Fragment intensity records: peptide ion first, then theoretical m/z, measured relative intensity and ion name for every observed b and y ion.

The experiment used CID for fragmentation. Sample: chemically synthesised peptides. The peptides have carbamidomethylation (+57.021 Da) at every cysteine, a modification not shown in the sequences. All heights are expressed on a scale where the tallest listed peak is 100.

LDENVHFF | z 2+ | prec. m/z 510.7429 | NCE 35
m/z:166.086 | I:21 | assignment:y1 / m/z:229.118 | I:40 | assignment:b2 / m/z:313.155 | I:14 | assignment:y2 / m/z:354.669 | I:3 | assignment:b6²⁺ / m/z:358.161 | I:11 | assignment:b3 / m/z:396.687 | I:7 | assignment:y6²⁺
m/z:428.203 | I:35 | assignment:b7²⁺ / m/z:450.214 | I:59 | assignment:y3 / m/z:454.201 | I:8 | assignment:y7²⁺ / m/z:472.204 | I:8 | assignment:b4 / m/z:549.282 | I:17 | assignment:y4 / m/z:571.272 | I:20 | assignment:b5
m/z:663.325 | I:29 | assignment:y5 / m/z:708.331 | I:25 | assignment:b6 / m/z:792.367 | I:100 | assignment:y6 / m/z:855.400 | I:31 | assignment:b7 / m/z:907.394 | I:28 | assignment:y7

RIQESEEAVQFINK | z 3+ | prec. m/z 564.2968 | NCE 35
m/z:261.156 | I:25 | assignment:y2 / m/z:307.666 | I:2 | assignment:b5²⁺ / m/z:325.187 | I:4 | assignment:y5²⁺ / m/z:372.188 | I:3 | assignment:b6²⁺ / m/z:374.240 | I:21 | assignment:y3 / m/z:398.251 | I:4 | assignment:b3
m/z:410.240 | I:7 | assignment:y7²⁺ / m/z:436.709 | I:14 | assignment:b7²⁺ / m/z:472.228 | I:71 | assignment:b8²⁺ / m/z:474.761 | I:6 | assignment:y8²⁺ / m/z:521.308 | I:89 | assignment:y4 / m/z:527.294 | I:7 | assignment:b4
m/z:539.282 | I:2 | assignment:y9²⁺ / m/z:585.791 | I:22 | assignment:b10²⁺ / m/z:614.326 | I:7 | assignment:b5 / m/z:647.320 | I:1 | assignment:y11²⁺ / m/z:649.367 | I:46 | assignment:y5 / m/z:659.325 | I:50 | assignment:b11²⁺
m/z:715.867 | I:100 | assignment:b12²⁺ / m/z:743.368 | I:9 | assignment:b6 / m/z:748.435 | I:24 | assignment:y6 / m/z:772.889 | I:46 | assignment:b13²⁺ / m/z:819.472 | I:9 | assignment:y7 / m/z:872.411 | I:11 | assignment:b7
m/z:943.448 | I:24 | assignment:b8 / m/z:948.515 | I:3 | assignment:y8 / m/z:1042.516 | I:7 | assignment:b9 / m/z:1170.575 | I:1 | assignment:b10

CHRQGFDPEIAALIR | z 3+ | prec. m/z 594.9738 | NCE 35
m/z:201.147 | I:3 | assignment:y3²⁺ / m/z:227.603 | I:5 | assignment:b3²⁺ / m/z:288.203 | I:2 | assignment:y2 / m/z:298.097 | I:4 | assignment:b2 / m/z:320.143 | I:2 | assignment:b5²⁺ / m/z:393.677 | I:5 | assignment:b6²⁺
m/z:401.287 | I:4 | assignment:y3 / m/z:441.774 | I:60 | assignment:y8²⁺ / m/z:451.190 | I:100 | assignment:b7²⁺ / m/z:454.198 | I:3 | assignment:b3 / m/z:472.324 | I:13 | assignment:y4 / m/z:499.717 | I:6 | assignment:b8²⁺
m/z:543.361 | I:30 | assignment:y5 / m/z:564.238 | I:16 | assignment:b9²⁺ / m/z:572.822 | I:8 | assignment:y10²⁺ / m/z:582.257 | I:2 | assignment:b4 / m/z:620.780 | I:18 | assignment:b10²⁺ / m/z:656.445 | I:32 | assignment:y6
m/z:691.817 | I:7 | assignment:b12²⁺ / m/z:743.412 | I:12 | assignment:y13²⁺ / m/z:748.359 | I:5 | assignment:b13²⁺ / m/z:785.488 | I:6 | assignment:y7 / m/z:786.346 | I:7 | assignment:b6 / m/z:804.901 | I:2 | assignment:b14²⁺
m/z:882.541 | I:73 | assignment:y8 / m/z:901.373 | I:31 | assignment:b7 / m/z:997.568 | I:3 | assignment:y9

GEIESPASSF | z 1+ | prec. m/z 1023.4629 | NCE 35
m/z:411.187 | I:3 | assignment:y4 / m/z:429.198 | I:2 | assignment:b4 / m/z:508.240 | I:100 | assignment:y5 / m/z:516.230 | I:5 | assignment:b5 / m/z:595.272 | I:39 | assignment:y6 / m/z:613.283 | I:2 | assignment:b6
m/z:684.320 | I:23 | assignment:b7 / m/z:724.315 | I:7 | assignment:y7 / m/z:771.352 | I:44 | assignment:b8 / m/z:837.399 | I:10 | assignment:y8 / m/z:858.384 | I:54 | assignment:b9

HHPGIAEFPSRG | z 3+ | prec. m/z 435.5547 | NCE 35
m/z:186.593 | I:3 | assignment:b3²⁺ / m/z:208.616 | I:20 | assignment:y4²⁺ / m/z:215.103 | I:1 | assignment:b4²⁺ / m/z:271.645 | I:9 | assignment:b5²⁺ / m/z:275.125 | I:12 | assignment:b2 / m/z:282.150 | I:24 | assignment:y5²⁺
m/z:307.164 | I:34 | assignment:b6²⁺ / m/z:319.172 | I:6 | assignment:y3 / m/z:346.672 | I:3 | assignment:y6²⁺ / m/z:372.178 | I:89 | assignment:b3 / m/z:382.190 | I:10 | assignment:y7²⁺ / m/z:416.225 | I:100 | assignment:y4
m/z:429.199 | I:23 | assignment:b4 / m/z:445.219 | I:54 | assignment:b8²⁺ / m/z:493.746 | I:4 | assignment:b9²⁺ / m/z:515.769 | I:16 | assignment:y10²⁺ / m/z:537.262 | I:4 | assignment:b10²⁺ / m/z:542.283 | I:21 | assignment:b5
m/z:563.294 | I:37 | assignment:y5 / m/z:584.299 | I:2 | assignment:y11²⁺ / m/z:613.320 | I:28 | assignment:b6 / m/z:615.312 | I:5 | assignment:b11²⁺ / m/z:692.336 | I:14 | assignment:y6 / m/z:742.363 | I:16 | assignment:b7
m/z:763.373 | I:3 | assignment:y7 / m/z:889.432 | I:4 | assignment:b8

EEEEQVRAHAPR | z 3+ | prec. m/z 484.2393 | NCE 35
m/z:175.119 | I:4 | assignment:y1 / m/z:240.638 | I:32 | assignment:y4²⁺ / m/z:259.092 | I:16 | assignment:b2 / m/z:272.172 | I:8 | assignment:y2 / m/z:276.156 | I:8 | assignment:y5²⁺ / m/z:343.209 | I:20 | assignment:y3
m/z:354.207 | I:64 | assignment:y6²⁺ / m/z:388.135 | I:8 | assignment:b3 / m/z:403.741 | I:56 | assignment:y7²⁺ / m/z:450.707 | I:12 | assignment:b7²⁺ / m/z:467.770 | I:72 | assignment:y8²⁺ / m/z:532.291 | I:68 | assignment:y9²⁺
m/z:551.305 | I:8 | assignment:y5 / m/z:596.813 | I:100 | assignment:y10²⁺ / m/z:638.799 | I:8 | assignment:b11²⁺ / m/z:661.334 | I:16 | assignment:y11²⁺

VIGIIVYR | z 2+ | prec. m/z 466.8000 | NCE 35
m/z:175.119 | I:4 | assignment:y1 / m/z:213.160 | I:29 | assignment:b2 / m/z:270.181 | I:10 | assignment:b3 / m/z:332.213 | I:1 | assignment:y5²⁺ / m/z:338.182 | I:8 | assignment:y2 / m/z:360.724 | I:1 | assignment:y6²⁺
m/z:383.265 | I:35 | assignment:b4 / m/z:417.266 | I:4 | assignment:y7²⁺ / m/z:437.251 | I:21 | assignment:y3 / m/z:496.349 | I:11 | assignment:b5 / m/z:550.335 | I:70 | assignment:y4 / m/z:595.418 | I:5 | assignment:b6
m/z:663.419 | I:4 | assignment:y5 / m/z:720.440 | I:100 | assignment:y6 / m/z:758.481 | I:2 | assignment:b7 / m/z:833.524 | I:2 | assignment:y7

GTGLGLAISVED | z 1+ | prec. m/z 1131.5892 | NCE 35
m/z:449.188 | I:2 | assignment:y4 / m/z:499.287 | I:5 | assignment:b6 / m/z:562.272 | I:15 | assignment:y5 / m/z:570.325 | I:25 | assignment:b7 / m/z:633.309 | I:22 | assignment:y6 / m/z:683.409 | I:60 | assignment:b8
m/z:746.393 | I:5 | assignment:y7 / m/z:770.441 | I:27 | assignment:b9 / m/z:803.415 | I:22 | assignment:y8 / m/z:869.509 | I:73 | assignment:b10 / m/z:916.499 | I:10 | assignment:y9 / m/z:973.520 | I:55 | assignment:y10
m/z:998.552 | I:100 | assignment:b11

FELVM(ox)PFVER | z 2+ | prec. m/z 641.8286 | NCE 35
m/z:277.118 | I:35 | assignment:b2 / m/z:304.162 | I:7 | assignment:y2 / m/z:324.179 | I:2 | assignment:y5²⁺ / m/z:390.202 | I:35 | assignment:b3 / m/z:397.697 | I:9 | assignment:y6²⁺ / m/z:403.230 | I:4 | assignment:y3
m/z:447.231 | I:4 | assignment:y7²⁺ / m/z:489.271 | I:18 | assignment:b4 / m/z:503.773 | I:47 | assignment:y8²⁺ / m/z:550.298 | I:4 | assignment:y4 / m/z:568.294 | I:4 | assignment:y9²⁺ / m/z:647.351 | I:63 | assignment:y5
m/z:794.387 | I:100 | assignment:y6 / m/z:880.427 | I:3 | assignment:b7 / m/z:893.455 | I:44 | assignment:y7 / m/z:979.496 | I:8 | assignment:b8 / m/z:1006.539 | I:32 | assignment:y8 / m/z:1108.538 | I:3 | assignment:b9

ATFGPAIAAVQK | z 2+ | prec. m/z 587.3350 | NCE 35
m/z:173.092 | I:1 | assignment:b2 / m/z:275.171 | I:5 | assignment:y2 / m/z:374.240 | I:7 | assignment:y3 / m/z:377.182 | I:21 | assignment:b4 / m/z:399.248 | I:32 | assignment:y8²⁺ / m/z:427.758 | I:9 | assignment:y9²⁺
m/z:445.277 | I:22 | assignment:y4 / m/z:474.235 | I:2 | assignment:b5 / m/z:501.293 | I:100 | assignment:y10²⁺ / m/z:516.314 | I:39 | assignment:y5 / m/z:545.272 | I:4 | assignment:b6 / m/z:551.816 | I:7 | assignment:y11²⁺
m/z:629.398 | I:13 | assignment:y6 / m/z:658.356 | I:12 | assignment:b7 / m/z:700.435 | I:4 | assignment:y7 / m/z:729.393 | I:9 | assignment:b8 / m/z:797.488 | I:69 | assignment:y8 / m/z:800.430 | I:4 | assignment:b9
m/z:854.509 | I:39 | assignment:y9 / m/z:899.499 | I:4 | assignment:b10 / m/z:1001.578 | I:15 | assignment:y10 / m/z:1027.557 | I:5 | assignment:b11

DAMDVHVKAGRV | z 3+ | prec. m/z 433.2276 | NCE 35
m/z:187.071 | I:10 | assignment:b2 / m/z:265.674 | I:2 | assignment:y5²⁺ / m/z:315.208 | I:2 | assignment:y6²⁺ / m/z:318.112 | I:2 | assignment:b3 / m/z:383.738 | I:11 | assignment:y7²⁺ / m/z:384.671 | I:3 | assignment:b7²⁺
m/z:402.246 | I:4 | assignment:y4 / m/z:490.785 | I:64 | assignment:y9²⁺ / m/z:530.341 | I:2 | assignment:y5 / m/z:556.306 | I:100 | assignment:y10²⁺ / m/z:591.824 | I:2 | assignment:y11²⁺ / m/z:629.409 | I:2 | assignment:y6

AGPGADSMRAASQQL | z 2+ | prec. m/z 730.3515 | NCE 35
m/z:260.160 | I:6 | assignment:y2 / m/z:354.177 | I:6 | assignment:b5 / m/z:452.737 | I:6 | assignment:y8²⁺ / m/z:457.711 | I:6 | assignment:b10²⁺ / m/z:475.251 | I:12 | assignment:y4 / m/z:496.253 | I:6 | assignment:y9²⁺
m/z:536.746 | I:6 | assignment:b12²⁺ / m/z:546.288 | I:12 | assignment:y5 / m/z:553.767 | I:6 | assignment:y10²⁺ / m/z:556.236 | I:12 | assignment:b7 / m/z:600.775 | I:35 | assignment:b13²⁺ / m/z:617.325 | I:29 | assignment:y6
m/z:664.804 | I:100 | assignment:b14²⁺ / m/z:666.322 | I:82 | assignment:y13²⁺ / m/z:687.277 | I:41 | assignment:b8 / m/z:694.833 | I:29 | assignment:y14²⁺ / m/z:843.378 | I:6 | assignment:b9 / m/z:914.415 | I:12 | assignment:b10
m/z:985.452 | I:47 | assignment:b11 / m/z:991.499 | I:18 | assignment:y9 / m/z:1072.484 | I:18 | assignment:b12 / m/z:1106.526 | I:12 | assignment:y10 / m/z:1200.543 | I:24 | assignment:b13

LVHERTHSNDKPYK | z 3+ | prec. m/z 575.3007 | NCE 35
m/z:204.118 | I:4 | assignment:y3²⁺ / m/z:213.160 | I:11 | assignment:b2 / m/z:240.134 | I:5 | assignment:b4²⁺ / m/z:318.185 | I:2 | assignment:b5²⁺ / m/z:350.219 | I:14 | assignment:b3 / m/z:368.709 | I:2 | assignment:b6²⁺
m/z:382.701 | I:1 | assignment:y6²⁺ / m/z:407.229 | I:18 | assignment:y3 / m/z:437.238 | I:14 | assignment:b7²⁺ / m/z:479.261 | I:42 | assignment:b4 / m/z:480.754 | I:5 | assignment:b8²⁺ / m/z:494.746 | I:4 | assignment:y8²⁺
m/z:535.324 | I:60 | assignment:y4 / m/z:537.776 | I:33 | assignment:b9²⁺ / m/z:595.289 | I:14 | assignment:b10²⁺ / m/z:623.320 | I:23 | assignment:y10²⁺ / m/z:635.362 | I:7 | assignment:b5 / m/z:650.351 | I:7 | assignment:y5
m/z:687.842 | I:25 | assignment:y11²⁺ / m/z:707.863 | I:4 | assignment:b12²⁺ / m/z:736.410 | I:12 | assignment:b6 / m/z:756.371 | I:100 | assignment:y12²⁺ / m/z:764.394 | I:14 | assignment:y6 / m/z:789.395 | I:35 | assignment:b13²⁺
m/z:805.905 | I:1 | assignment:y13²⁺ / m/z:851.426 | I:17 | assignment:y7 / m/z:873.469 | I:11 | assignment:b7 / m/z:1074.544 | I:6 | assignment:b9 / m/z:1089.532 | I:2 | assignment:y9